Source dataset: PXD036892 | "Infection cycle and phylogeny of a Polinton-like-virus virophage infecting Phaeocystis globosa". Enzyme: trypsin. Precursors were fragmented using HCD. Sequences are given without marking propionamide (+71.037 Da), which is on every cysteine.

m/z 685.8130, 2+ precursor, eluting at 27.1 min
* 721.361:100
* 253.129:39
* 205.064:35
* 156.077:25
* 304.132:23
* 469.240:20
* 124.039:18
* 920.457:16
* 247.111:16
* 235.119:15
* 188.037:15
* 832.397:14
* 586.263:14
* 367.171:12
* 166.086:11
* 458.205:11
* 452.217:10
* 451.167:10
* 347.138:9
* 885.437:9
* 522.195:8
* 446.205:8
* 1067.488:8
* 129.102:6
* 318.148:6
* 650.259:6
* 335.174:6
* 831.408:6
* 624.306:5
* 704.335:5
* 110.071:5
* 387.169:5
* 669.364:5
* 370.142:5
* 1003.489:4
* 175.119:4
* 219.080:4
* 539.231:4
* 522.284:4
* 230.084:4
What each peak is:
immonium H: 110.071
y1: 156.077
b2: 205.064
MS internal: 219.080
y2-H2O: 235.119
M(ox)V internal: 247.111
y2: 253.129
b3: 304.132
VMS internal: 318.148
MSQ internal: 347.138
y3: 367.171
VMSQ internal: 446.205
b5-CH4SO: 458.205
PGSIN internal: 469.240
b6-CH4SO: 586.263
y6: 624.306
b6: 650.259
y7-NH3: 704.335
y7: 721.361
y8-H2O: 831.408
y8-NH3: 832.397
y10: 1067.488
First choice: GM(ox)VMSQPGSINPH
Estimated probability: 0.99
Mods: oxidation on M2
Chemical formula: C56H91N17O19S2
Monoisotopic mass: 1369.6119 Da
Mass error: -0.3 ppm
Share of listed intensity explained: 73%
Cleavages seen: 7 of 12
Neutral mass: 1369.611 Da